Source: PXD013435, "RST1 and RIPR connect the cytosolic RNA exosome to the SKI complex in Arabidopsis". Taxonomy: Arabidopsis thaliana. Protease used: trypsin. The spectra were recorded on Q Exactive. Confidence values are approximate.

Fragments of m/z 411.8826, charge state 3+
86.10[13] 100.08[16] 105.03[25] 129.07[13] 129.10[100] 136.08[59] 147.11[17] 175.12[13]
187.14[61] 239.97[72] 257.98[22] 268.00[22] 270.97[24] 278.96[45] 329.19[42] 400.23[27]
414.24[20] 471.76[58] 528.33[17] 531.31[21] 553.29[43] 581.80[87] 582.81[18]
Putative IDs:
  AGYDNGKKAPGR 0.99
Theoretical neutral mass: 1232.6262 Da | Cleavages seen: 8 of 11 | Measured neutral mass: 1232.626 Da | Residues whose order the peaks leave open: N5-K7, P10-G11
Peak annotations: b2 (129.07), immonium Y (136.08), y1 (175.12), y3 (329.19), y4 (400.23), y8++ (414.24), y9++ (471.76), y5 (528.33), y10++ (553.29), y11++ (581.80)